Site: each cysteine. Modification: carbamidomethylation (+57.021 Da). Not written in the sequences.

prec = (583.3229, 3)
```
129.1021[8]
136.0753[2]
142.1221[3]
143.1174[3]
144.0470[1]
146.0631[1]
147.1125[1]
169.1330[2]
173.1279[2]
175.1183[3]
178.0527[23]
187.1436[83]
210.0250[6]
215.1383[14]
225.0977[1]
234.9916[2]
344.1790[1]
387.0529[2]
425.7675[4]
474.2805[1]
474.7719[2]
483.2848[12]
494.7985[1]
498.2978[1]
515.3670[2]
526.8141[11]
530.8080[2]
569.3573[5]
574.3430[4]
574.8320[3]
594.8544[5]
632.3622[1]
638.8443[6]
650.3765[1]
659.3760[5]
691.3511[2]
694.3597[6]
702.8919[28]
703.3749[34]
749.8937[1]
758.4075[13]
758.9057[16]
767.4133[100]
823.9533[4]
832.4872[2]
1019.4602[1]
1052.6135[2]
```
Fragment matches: {"y1-H2O": 129.1021, "y1": 147.1125, "a2": 187.1436, "b2": 215.1383, "b3": 344.1790, "y8++": 494.7985, "y4": 515.3670, "y10++": 594.8544, "y11-H2O++": 650.3765, "y11++": 659.3760, "y12++": 702.8919, "y13-H2O++": 758.4075, "y13-NH3++": 758.9057, "y13++": 767.4133, "y14++": 823.9533, "y7": 832.4872}
What it could be: {"TIESETVRTSEVLRK": 0.99}
Mods: none | Elemental formula: C73H130N22O27 | Backbone bonds with an ion: 9 of 14 | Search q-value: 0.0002 | From protein: Mitochondrial import inner membrane translocase subunit TIM44 (TIMM44, O43615) | Organism: Homo sapiens | Order not fixed by the main ion series: T6-V7, T9-E11, V12-R14

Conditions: The study's record names Homo sapiens and Mus musculus. Peptides were produced with trypsin as the protease. MS used: Q Exactive.